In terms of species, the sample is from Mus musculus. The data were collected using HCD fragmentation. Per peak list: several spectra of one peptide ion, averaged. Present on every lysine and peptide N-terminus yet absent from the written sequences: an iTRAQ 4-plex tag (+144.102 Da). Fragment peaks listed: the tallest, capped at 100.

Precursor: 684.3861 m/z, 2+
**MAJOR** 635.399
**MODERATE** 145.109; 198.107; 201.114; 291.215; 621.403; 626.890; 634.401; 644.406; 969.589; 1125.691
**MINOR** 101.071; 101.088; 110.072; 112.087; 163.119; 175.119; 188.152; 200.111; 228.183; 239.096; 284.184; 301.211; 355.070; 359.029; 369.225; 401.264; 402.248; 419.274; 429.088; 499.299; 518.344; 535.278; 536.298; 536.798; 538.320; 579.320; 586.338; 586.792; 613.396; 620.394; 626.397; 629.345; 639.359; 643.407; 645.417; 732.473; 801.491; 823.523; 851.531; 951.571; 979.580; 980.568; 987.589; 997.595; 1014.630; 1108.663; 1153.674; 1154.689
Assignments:
| m/z | ion |
|---|---|
| 291.215 | y1 +K |
| 419.274 | y2 +Q |
| 518.344 | y3 +V |
| 732.473 | y5 +TL |
| 301.211 | b1 +R |
| 401.264 | y2-H2O |
| 402.248 | y2-NH3 |
| 801.491 | y6-H3PO4 |
| 969.589 | y8-H3PO4 |
| 538.320 | b4-H3PO4 |
| 851.531 | b7-H3PO4 |
| 979.580 | b8-H3PO4 |
| 635.399 | p-H3PO4^2 |
| 101.071 | immonium Q |
| 112.087 | immonium R-NH3 |
| 145.109 | whole tag |
| 980.568 | b8-H3PO4 isotope |
Call: RPAS[Phospho]TLVQK (confidence 90%); alternatively RPAST[Phospho]LVQK (confidence 5%)
Explained intensity: 53% | Bonds covered: 5 of 8 | Protein: Sphingosine kinase 1 (Sphk1, Q8CI15) | Location: 222-230